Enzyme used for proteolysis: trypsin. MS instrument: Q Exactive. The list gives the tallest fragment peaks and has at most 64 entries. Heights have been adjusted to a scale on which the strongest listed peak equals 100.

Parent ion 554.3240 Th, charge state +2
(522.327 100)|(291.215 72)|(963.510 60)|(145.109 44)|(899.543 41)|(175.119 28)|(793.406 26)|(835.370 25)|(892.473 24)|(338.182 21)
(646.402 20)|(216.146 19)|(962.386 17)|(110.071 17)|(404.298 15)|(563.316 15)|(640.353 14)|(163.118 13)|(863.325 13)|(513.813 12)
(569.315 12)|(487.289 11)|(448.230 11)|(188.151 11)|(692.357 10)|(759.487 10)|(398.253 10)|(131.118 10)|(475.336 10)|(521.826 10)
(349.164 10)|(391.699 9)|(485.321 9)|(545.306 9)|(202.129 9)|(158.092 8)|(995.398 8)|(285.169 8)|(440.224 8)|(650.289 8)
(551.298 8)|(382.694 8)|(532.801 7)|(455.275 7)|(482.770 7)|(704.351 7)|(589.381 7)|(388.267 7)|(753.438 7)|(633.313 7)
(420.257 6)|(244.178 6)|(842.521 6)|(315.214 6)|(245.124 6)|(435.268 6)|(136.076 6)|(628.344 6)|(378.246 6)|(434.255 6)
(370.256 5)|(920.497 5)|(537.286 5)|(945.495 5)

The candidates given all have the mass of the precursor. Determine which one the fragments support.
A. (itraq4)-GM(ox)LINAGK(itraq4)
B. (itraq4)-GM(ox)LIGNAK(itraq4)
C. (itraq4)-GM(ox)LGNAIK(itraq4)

C = (itraq4)-GM(ox)LGNAIK(itraq4). b and y ions matched in the spectrum: 5 for A, 5 for B and 10 for C.

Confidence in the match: 99%
Labelled peaks: 291.215 is y(1); 404.298 is y(2); 475.336 is y(3); 589.381 is y(4); 646.402 is y(5); 759.487 is y(6); 202.129 is b(1); 349.164 is b(2); 633.313 is b(5); 704.351 is b(6); 842.521 is y(7)-CH4SO; 285.169 is b(2)-CH4SO; 398.253 is b(3)-CH4SO; 455.275 is b(4)-CH4SO; 569.315 is b(5)-CH4SO; 640.353 is b(6)-CH4SO; 753.438 is b(7)-CH4SO; 434.255 is a(3); 522.327 is prec-CH4SO^2; 145.109 is cleaved tag